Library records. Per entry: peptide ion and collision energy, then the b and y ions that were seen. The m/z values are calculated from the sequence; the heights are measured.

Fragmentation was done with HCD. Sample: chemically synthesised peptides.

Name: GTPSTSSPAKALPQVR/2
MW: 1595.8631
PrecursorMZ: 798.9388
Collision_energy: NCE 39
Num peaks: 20
159.0764 5 b2
175.1190 31 y1
256.1292 10 b3
274.1874 5 y2
343.1612 6 b4
499.2987 54 y4
533.8220 7 y10(2+)
612.3828 26 y5
627.8619 6 y12(2+)
671.3779 4 y13(2+)
683.4199 42 y6
719.9042 12 y14(2+)
811.5148 22 y7
882.5519 18 y8
979.6047 100 y9
1066.6367 26 y10
1153.6688 37 y11
1254.7164 15 y12
1341.7485 15 y13
1438.8013 5 y14

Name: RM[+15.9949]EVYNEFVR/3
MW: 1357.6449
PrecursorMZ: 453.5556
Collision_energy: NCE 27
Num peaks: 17
175.1190 21 y1
217.0968 8 b3(2+)
266.6310 3 b4(2+)
274.1874 24 y2
304.1438 9 b2
405.1842 5 b6(2+)
414.2060 1 y6(2+)
421.2558 46 y3
433.1864 55 b3
469.7055 5 b7(2+)
532.2548 100 b4
550.2984 42 y4
664.3413 66 y5
695.3181 27 b5
809.3610 14 b6
827.4046 18 y6
938.4036 5 b7

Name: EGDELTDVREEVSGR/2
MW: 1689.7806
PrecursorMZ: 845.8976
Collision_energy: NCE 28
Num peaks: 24
175.1190 15 y1
232.1404 3 y2
302.0983 4 b3
319.1725 7 y3
416.7172 3 y7(2+)
418.2408 16 y4
431.1409 4 b4
466.2514 100 y8(2+)
523.7649 5 y9(2+)
544.2249 2 b5
547.2834 9 y5
574.2888 3 y10(2+)
630.8307 17 y11(2+)
676.3260 6 y6
695.3521 71 y12(2+)
730.3310 3 b13(2+)
752.8655 6 y13(2+)
760.2996 8 b7
781.3763 25 y14(2+)
931.4955 13 y8
1144.5117 3 b10
1273.5543 7 b11
1372.6227 3 b12
1516.6761 5 b14

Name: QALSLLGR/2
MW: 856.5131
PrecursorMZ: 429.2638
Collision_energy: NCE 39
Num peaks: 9
175.1190 34 y1
200.1030 11 b2
232.1404 30 y2
313.1870 4 b3
345.2245 47 y3
458.3085 35 y4
545.3406 100 y5
658.4246 59 y6
729.4617 17 y7

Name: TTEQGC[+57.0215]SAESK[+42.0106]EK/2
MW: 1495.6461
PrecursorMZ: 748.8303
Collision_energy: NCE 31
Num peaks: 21
147.1128 7 y1
203.1026 24 b2
276.1554 8 y2
332.1452 7 b3
446.2609 12 y3
460.2038 6 b4
490.7213 4 y8(2+)
517.2253 4 b5
519.2321 2 y9(2+)
533.2930 35 y4
583.2614 8 y10(2+)
647.7827 3 y11(2+)
662.3356 27 y5
698.3065 2 y12(2+)
733.3727 27 y6
820.4047 49 y7
964.3677 2 b9
980.4354 27 y8
1037.4568 100 y9
1165.5154 24 y10
1294.5580 19 y11

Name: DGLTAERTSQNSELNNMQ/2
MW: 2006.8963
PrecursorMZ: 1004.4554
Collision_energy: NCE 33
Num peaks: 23
147.0764 100 y1
173.0557 4 b2
278.1169 68 y2
286.1397 30 b3
387.1874 23 b4
392.1598 12 y3
458.2245 6 b5
506.2028 7 y4
530.2569 4 b10(2+)
587.2672 8 b6
619.2868 6 y5
630.7944 12 b12(2+)
695.3157 7 b13(2+)
743.3682 28 b7
808.8792 8 b15(2+)
844.4159 18 b8
865.9006 6 b16(2+)
931.4479 28 b9
1059.5065 35 b10
1173.5494 30 b11
1260.5815 14 b12
1389.6240 39 b13
1502.7081 12 b14

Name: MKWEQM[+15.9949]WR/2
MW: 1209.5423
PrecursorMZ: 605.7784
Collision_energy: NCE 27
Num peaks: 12
175.1190 6 y1
260.1427 37 b2
361.1983 5 y2
446.2220 16 b3
476.2107 8 y6(2+)
540.2582 38 y7(2+)
575.2646 5 b4
636.2922 17 y4
765.3348 31 y5
951.4141 100 y6
1036.4379 2 b7
1079.5092 4 y7

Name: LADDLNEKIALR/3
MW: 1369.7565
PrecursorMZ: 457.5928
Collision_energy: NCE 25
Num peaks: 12
175.1190 2 y1
185.1284 13 b2
359.2401 4 y3
422.2560 3 y7(2+)
472.3242 5 y4
478.7980 10 y8(2+)
536.3115 13 y9(2+)
593.8250 100 y10(2+)
600.4191 3 y5
629.3435 96 y11(2+)
729.4617 2 y6
843.5047 4 y7

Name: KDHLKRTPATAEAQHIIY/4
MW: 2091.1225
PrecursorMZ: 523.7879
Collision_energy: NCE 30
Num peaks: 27
182.0812 67 y1
244.1292 2 b2
295.1652 6 y2
349.8734 1 b9(3+)
381.1881 1 b3
383.5560 4 b10(3+)
407.2350 4 b11(3+)
450.2492 17 b12(3+)
473.9283 3 b13(3+)
488.7880 1 b8(2+)
516.6145 5 b14(3+)
523.2693 32 y9(2+)
545.3082 2 y4
562.3008 100 b15(3+)
574.8304 9 b10(2+)
599.9955 44 b16(3+)
610.3489 23 b11(2+)
637.6901 16 b17(3+)
655.3498 1 y17(3+)
673.3668 2 y5
674.8702 13 b12(2+)
710.3888 9 b13(2+)
744.4039 6 y6
774.4181 60 b14(2+)
842.9475 22 b15(2+)
873.4465 3 y7
944.4836 1 y8

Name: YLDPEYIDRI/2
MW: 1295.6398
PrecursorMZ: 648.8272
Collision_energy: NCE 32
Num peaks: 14
132.1019 5 y1
277.1547 17 b2
288.2030 11 y2
392.1816 12 b3
403.2299 7 y3
453.2400 19 y7(2+)
510.7535 2 y8(2+)
516.3140 9 y4
618.2770 3 b5
679.3774 29 y5
808.4199 13 y6
905.4727 100 y7
1020.4996 32 y8
1133.5837 5 y9

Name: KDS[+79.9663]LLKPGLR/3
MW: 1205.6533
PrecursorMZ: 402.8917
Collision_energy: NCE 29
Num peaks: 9
175.1190 7 y1
221.6423 30 y4(2+)
244.1292 8 b2
285.6897 2 y5(2+)
288.2030 3 y2
345.2245 17 y3
442.2773 100 y4
570.3722 8 y5
683.4563 3 y6

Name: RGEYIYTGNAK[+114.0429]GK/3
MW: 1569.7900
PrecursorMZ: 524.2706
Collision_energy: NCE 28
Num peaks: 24
147.1128 1 y1
204.1343 7 y2
310.1635 2 b5(2+)
316.1797 2 y5(2+)
343.1725 4 b3
344.6905 3 y6(2+)
391.6952 3 b6(2+)
395.2143 12 y7(2+)
442.2191 7 b7(2+)
446.2722 15 y3
476.7460 5 y8(2+)
506.2358 43 b4
517.3093 15 y4
563.2698 3 b10(2+)
619.3198 100 b5
631.3522 21 y5
688.3737 51 y6
782.3832 42 b6
789.4213 47 y7
883.4308 5 b7
940.4523 5 b8
952.4847 15 y8
1054.4952 2 b9
1125.5323 2 b10

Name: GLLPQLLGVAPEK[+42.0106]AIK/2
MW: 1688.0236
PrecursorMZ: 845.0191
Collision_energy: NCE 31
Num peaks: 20
147.1128 4 y1
171.1128 8 b2
260.1969 2 y2
284.1969 8 b3
331.2340 4 y3
501.3395 7 y4
509.3082 13 b5
622.3923 16 b6
703.4243 36 y13(2+)
727.4349 53 y6
735.4763 6 b7
759.9663 2 y14(2+)
792.4978 3 b8
798.4720 49 y7
897.5404 17 y8
954.5618 100 y9
1067.6459 58 y10
1180.7300 32 y11
1308.7886 3 y12
1405.8413 20 y13

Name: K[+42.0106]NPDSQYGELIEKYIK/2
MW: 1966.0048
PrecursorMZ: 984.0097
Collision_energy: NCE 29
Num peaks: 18
147.1128 14 y1
260.1969 6 y2
285.1557 100 b2
423.2602 19 y3
497.2354 3 b4
551.3552 15 y4
680.3978 21 y5
712.3260 13 b6
735.8956 13 y12(2+)
793.4818 11 y6
841.9354 88 y14(2+)
875.3893 4 b7
898.9569 4 y15(2+)
906.5659 11 y7
1092.6299 36 y9
1255.6932 24 y10
1470.7838 15 y12
1682.8635 30 y14